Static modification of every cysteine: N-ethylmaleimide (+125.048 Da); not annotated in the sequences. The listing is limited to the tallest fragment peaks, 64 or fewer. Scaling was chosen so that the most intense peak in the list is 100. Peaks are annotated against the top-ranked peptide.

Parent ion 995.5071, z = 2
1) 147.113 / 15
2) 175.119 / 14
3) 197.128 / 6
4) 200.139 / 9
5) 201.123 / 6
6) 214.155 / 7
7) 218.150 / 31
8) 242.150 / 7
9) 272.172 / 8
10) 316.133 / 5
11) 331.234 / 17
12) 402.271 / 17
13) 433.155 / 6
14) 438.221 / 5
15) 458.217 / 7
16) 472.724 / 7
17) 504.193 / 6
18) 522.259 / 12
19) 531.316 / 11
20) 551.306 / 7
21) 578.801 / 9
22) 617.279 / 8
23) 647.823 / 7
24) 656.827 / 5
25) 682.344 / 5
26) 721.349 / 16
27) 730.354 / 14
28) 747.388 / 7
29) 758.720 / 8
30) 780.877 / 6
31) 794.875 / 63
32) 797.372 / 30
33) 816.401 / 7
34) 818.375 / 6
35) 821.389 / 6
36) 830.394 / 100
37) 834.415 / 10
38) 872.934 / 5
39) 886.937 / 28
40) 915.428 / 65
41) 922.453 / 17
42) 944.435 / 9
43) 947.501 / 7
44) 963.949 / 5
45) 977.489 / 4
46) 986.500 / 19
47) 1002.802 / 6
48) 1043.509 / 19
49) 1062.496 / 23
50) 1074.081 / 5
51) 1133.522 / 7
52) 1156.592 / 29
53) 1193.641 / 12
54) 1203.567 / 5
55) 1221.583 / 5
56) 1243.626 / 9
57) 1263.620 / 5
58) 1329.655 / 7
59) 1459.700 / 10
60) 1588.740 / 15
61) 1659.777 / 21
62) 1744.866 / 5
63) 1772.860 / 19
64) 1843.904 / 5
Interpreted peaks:
147.113,y1+
200.139,y2-H2O+
201.123,y2-NH3+
218.150,y2+
331.234,y3+
402.271,y4+
433.155,int. SSEE
438.221,b4+
522.259,b9++
531.316,y5+
551.306,b5+
578.801,b10++
656.827,b12-H2O++
682.344,b6+
721.349,b13-H2O++
730.354,b13++
747.388,y7+
794.875,b14++
797.372,b7+
821.389,b15-H2O++
830.394,b15++
834.415,y8+
886.937,b16++
922.453,b17++
944.435,b8+
947.501,y9+
986.500,precursor-H2O++
1043.509,b9+
1156.592,b10+
1193.641,y11+
1243.626,b11+
1459.700,b13+
1588.740,b14+
1659.777,b15+
1744.866,a16+
1772.860,b16+
1843.904,b17+
Best candidate: RSGHIMDFVISSEEAIAK
Chance of being right: 99%
Calculated monoisotopic mass: 1988.9990 Da
Error: +0.3 ppm
Share of listed intensity explained: 71%
Bond coverage: 13 of 17
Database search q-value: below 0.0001
Residues the ladder does not order: R1-H4, S12-E13

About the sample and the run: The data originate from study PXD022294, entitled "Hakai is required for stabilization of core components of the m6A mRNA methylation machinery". Species sampled: Drosophila melanogaster. The sample: strain: S2R+; material: cells; genotype: control knockdown (lacZ dsRNA). Proteolysis: trypsin. Acquired on Q Exactive Plus with HCD.